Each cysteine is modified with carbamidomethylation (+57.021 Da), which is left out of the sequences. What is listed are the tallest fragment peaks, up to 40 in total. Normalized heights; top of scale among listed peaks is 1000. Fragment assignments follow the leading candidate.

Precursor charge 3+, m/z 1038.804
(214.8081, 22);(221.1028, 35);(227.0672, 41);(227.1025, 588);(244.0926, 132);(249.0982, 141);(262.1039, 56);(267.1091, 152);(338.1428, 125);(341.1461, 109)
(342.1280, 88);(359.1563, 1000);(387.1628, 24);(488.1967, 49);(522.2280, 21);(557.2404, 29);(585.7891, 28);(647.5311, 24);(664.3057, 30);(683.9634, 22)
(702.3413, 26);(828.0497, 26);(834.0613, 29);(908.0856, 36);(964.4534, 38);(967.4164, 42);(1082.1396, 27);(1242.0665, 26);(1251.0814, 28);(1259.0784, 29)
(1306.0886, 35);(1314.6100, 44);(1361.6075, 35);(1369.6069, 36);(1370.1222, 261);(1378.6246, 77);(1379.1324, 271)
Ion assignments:
  262.1039 y2
  359.1563 y3
  488.1967 y4
  267.1091 b2
  338.1428 b3
  1378.6246 b25(2+)
  244.0926 y2-18
  341.1461 y3-18
  342.1280 y3-17
  249.0982 b2-18
  522.2280 b5-18
  664.3057 b7-18
  585.7891 b11-18(2+)
  1369.6069 b25-18(2+)
  1370.1222 b25-17(2+)
  227.1025 internal EP
  387.1628 internal SGNQ
Matches:
  EHATTAAQQHLVDQMQHSVSGNQQEPEN	0.60
Neutral mass: 3113.390 Da

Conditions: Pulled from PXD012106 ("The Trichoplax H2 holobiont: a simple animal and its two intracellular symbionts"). organism=Trichoplax sp. H2. Metaproteomics of whole Trichoplax H2 animals hosting two intracellular bacterial symbionts. Pooled samples of 10 or 30 individuals were analysed to characterise symbiont physiology. No experimental contrast between conditions is designed. Recorded for this sample: material: whole animals. The digesting enzyme was trypsin. For these measurements the instrument was Q Exactive and fragmentation was done by HCD.